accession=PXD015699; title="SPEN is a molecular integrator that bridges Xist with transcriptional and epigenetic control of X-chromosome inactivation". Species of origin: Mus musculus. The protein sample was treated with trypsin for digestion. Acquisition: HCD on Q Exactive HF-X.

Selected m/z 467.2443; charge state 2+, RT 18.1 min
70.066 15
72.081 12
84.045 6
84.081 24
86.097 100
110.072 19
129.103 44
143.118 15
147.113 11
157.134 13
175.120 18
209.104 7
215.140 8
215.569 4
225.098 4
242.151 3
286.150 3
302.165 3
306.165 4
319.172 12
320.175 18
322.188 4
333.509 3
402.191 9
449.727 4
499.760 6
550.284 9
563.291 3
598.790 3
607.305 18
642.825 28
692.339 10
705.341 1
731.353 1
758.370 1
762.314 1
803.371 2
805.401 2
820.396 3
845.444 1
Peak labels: 175.120 = y1, 306.165 = y2, 563.291 = y4, 692.339 = y5, 820.396 = y6, 242.151 = b2, 803.371 = y6-NH3, 402.191 = y6-NH3++, 84.045 = imm E-H2O, 84.081 = imm K-NH3, 86.097 = imm L/I
Matches:
  IQEEKMR (confidence 90%)
  LQEEMKR (confidence 10%)
The fragments do not clearly separate these candidates.
Monoisotopic mass: 932.4750 Da
Mass error: -1.0 ppm
Matched intensity: 40%
Protein match: Zinc finger RNA-binding protein (Zfr, O88532)
Protein positions: 631-637
Organism: Mus musculus